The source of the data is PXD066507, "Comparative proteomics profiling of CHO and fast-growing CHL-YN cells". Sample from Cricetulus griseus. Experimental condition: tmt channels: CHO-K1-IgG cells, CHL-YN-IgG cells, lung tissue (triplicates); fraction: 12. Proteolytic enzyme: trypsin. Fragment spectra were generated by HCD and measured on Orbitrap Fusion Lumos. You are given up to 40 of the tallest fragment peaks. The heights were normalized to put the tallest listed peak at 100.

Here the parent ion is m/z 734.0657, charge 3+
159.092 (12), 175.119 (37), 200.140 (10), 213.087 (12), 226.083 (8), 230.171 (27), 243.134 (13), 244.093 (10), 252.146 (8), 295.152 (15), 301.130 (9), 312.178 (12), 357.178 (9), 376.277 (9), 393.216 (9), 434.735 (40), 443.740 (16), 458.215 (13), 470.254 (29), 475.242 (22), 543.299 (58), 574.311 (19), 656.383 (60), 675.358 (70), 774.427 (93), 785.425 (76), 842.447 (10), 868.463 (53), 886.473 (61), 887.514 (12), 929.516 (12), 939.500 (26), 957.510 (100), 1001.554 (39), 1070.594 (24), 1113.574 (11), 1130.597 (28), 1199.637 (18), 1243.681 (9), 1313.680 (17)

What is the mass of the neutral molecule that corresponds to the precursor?
Neutral mass: 2199.175 Da; formula: (m/z − 1.00728) × 3.

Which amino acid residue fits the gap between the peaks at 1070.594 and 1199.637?
The spacing of 129.043 matches glutamate (E), whose residue mass is 129.043.

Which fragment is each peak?
y1+ +R: 175.119
y2+ +H: 312.178
y3+ +Y: 475.242
y4+ +V: 574.311
y5+ +T: 675.358
y6+ +V: 774.427
y7+ +I: 887.514
y8+ +N: 1001.554
y9+ +E: 1130.597
y10+ +L: 1243.681
b3+ +[TMT6plex]-PSE: 543.299
b4+ +L: 656.383
b5+ +E: 785.425
b6+ +T: 886.473
b7+ +A: 957.510
b8+ +L: 1070.594
b9+ +E: 1199.637
b10+ +N: 1313.680
y2-NH3+: 295.152
y3-NH3+: 458.215
y9-NH3+: 1113.574
b6-H2O+: 868.463
b7-H2O+: 939.500
a7+: 929.516
int. EN-H2O: 226.083
int. EL: 243.134
int. EN: 244.093
int. YH: 301.130
int. LEN: 357.178
tag ion: 230.171

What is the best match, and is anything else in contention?
#1 [TMT6plex]-PSELETALENIVTVYHR (very high)

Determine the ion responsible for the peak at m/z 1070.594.
The ion b8+ accounts for m/z 1070.594: the first 8 residues (PSELETAL), charge 1+.

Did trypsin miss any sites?
Missed cleavages: none.

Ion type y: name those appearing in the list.
y1, y2, y3, y4, y5, y6, y7, y8, y9 and y10.